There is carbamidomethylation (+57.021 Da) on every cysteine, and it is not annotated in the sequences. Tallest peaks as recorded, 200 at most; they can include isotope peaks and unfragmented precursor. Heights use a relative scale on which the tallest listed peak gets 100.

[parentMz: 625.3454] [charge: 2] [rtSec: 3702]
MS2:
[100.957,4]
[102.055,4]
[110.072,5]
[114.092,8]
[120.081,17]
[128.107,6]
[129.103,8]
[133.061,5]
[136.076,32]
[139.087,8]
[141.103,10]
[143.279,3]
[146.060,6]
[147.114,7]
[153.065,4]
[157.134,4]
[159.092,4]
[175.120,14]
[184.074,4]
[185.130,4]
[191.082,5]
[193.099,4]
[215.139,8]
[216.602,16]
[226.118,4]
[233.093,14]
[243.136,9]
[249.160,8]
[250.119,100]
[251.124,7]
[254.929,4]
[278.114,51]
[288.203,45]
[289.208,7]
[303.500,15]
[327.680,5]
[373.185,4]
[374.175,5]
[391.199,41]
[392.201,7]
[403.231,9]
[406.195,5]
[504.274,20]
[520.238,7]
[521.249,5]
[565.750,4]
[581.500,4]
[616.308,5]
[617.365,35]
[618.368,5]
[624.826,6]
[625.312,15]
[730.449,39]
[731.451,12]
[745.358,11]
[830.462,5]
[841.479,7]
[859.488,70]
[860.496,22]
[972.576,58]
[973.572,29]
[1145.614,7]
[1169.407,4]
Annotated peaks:
  175.120 y1 +R
  288.203 y2 +L
  403.231 y3 +D
  504.274 y4 +T
  617.365 y5 +L
  730.449 y6 +L
  859.488 y7 +E
  972.576 y8 +L
  278.114 b2 +NY
  391.199 b3 +L
  520.238 b4 +E
  841.479 y7-H2O
  373.185 b3-H2O
  374.175 b3-NH3
  250.119 a2
  215.139 internal LT
  243.136 internal LE
  406.195 internal YLE
  102.055 imm E
  136.076 imm Y
  251.124 a2 13C
  289.208 y2 13C
  392.201 b3 13C
  618.368 y5 13C
  731.451 y6 13C
  860.496 y7 13C
  973.572 y8 13C
Likeliest peptide: NYLELLTDLR [almost certain]
Chemical formula: C56H92N14O18
Calculated monoisotopic mass: 1248.6714 Da
Explained intensity: 72%
Cleavages seen: 8 of 9
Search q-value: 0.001
Source protein: Extracellular solute-binding protein (KB449_27180, A0ABT6TP85)
Residues: 258-267
Observed mass: 1248.676 Da

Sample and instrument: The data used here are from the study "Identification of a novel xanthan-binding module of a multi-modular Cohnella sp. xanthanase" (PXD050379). Sample from Cohnella sp. Conditions of this sample: strain: 56 VKM B-36720; genome: JAZDQE000000000; material: culture supernatant (secretome); extract: in-gel tryptic digest. Digested with trypsin. Data were collected with HCD fragmentation on Q Exactive HF.